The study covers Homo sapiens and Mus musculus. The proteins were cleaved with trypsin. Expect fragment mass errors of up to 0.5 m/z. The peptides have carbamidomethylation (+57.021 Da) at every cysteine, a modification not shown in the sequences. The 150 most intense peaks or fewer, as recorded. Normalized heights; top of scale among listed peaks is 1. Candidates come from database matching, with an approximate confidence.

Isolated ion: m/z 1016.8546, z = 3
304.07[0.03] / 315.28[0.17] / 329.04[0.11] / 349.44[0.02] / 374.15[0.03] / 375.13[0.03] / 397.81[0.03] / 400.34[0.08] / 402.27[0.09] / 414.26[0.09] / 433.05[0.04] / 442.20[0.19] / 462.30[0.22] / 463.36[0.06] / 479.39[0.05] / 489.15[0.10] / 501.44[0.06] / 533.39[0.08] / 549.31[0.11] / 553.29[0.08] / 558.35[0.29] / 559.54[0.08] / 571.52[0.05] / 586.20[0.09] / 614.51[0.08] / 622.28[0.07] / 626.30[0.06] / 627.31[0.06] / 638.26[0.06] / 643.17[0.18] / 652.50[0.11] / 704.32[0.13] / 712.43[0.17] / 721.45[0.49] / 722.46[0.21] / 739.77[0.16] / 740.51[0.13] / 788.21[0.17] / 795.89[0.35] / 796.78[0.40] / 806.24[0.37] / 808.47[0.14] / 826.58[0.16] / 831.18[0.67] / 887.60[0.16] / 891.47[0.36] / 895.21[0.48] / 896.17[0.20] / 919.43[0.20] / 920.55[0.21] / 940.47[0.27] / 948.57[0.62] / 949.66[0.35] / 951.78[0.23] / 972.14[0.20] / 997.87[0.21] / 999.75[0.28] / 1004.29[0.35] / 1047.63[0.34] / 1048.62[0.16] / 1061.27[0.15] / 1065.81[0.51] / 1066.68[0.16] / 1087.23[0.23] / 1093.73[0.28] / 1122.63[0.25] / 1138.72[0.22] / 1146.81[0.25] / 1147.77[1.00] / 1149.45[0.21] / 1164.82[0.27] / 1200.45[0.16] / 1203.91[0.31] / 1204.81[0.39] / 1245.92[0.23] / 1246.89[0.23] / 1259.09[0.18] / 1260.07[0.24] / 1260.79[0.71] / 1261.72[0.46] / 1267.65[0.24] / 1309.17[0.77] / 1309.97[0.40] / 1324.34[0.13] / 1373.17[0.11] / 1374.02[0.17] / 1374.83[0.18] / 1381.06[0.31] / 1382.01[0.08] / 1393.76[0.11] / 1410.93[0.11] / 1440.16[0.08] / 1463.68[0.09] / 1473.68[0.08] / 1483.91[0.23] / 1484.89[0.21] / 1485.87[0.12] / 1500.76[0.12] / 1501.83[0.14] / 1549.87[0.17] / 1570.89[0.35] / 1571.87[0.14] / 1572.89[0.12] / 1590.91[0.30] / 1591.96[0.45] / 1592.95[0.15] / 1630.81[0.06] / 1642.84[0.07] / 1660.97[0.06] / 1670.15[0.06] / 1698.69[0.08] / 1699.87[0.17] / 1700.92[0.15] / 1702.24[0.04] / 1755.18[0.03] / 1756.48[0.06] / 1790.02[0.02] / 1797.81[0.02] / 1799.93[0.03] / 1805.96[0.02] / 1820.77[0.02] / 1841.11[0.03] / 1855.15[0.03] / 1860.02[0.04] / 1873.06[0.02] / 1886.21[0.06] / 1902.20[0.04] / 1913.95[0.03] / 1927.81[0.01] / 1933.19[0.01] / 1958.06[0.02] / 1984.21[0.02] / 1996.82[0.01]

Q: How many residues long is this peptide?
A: 26 residues long.

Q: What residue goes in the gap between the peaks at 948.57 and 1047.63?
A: Spacing 99.06 -> valine (V), residue mass 99.07.

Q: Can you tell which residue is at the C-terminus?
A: R = arginine.

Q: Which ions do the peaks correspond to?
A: 304.07 b2 | 402.27 y3 | 501.44 y4 | 558.35 y5 | 559.54 y5 13C | 721.45 y6 | 722.46 y6 13C | 831.18 y15++ | 891.47 y8 | 895.21 y16++ | 919.43 b7 | 948.57 y9 | 949.66 y9 13C | 951.78 y17++ | 1047.63 y10 | 1048.62 y10 13C | 1065.81 y19++ | 1146.81 y11 | 1147.77 b9 | 1164.82 b20++ | 1203.91 y21++ | 1260.07 y22++ | 1309.17 y23++ | 1324.34 b23++ | 1373.17 y24++ | 1381.06 b24++ | 1500.76 y14 | 1501.83 y14 13C | 1642.84 y15-H2O | 1660.97 y15

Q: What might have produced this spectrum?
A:
#1 [Carbamyl]-LM[Oxidation]EPIYLVEIQCPEQVVGGIYGVLNR | 0.85
#2 none of these | 0.15

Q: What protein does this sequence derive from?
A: Elongation factor 2 (EEF2, P13639, Homo sapiens), residues 740 to 765; the same sequence is also encoded elsewhere (other genes: 1).

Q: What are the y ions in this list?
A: y3, y4, y5, y6, y8, y9, y10, y11, y14, y15, y16, y17, y19, y21, y22, y23 and y24.

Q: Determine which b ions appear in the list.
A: b2, b7, b9, b20, b23 and b24.

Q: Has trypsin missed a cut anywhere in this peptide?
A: None present.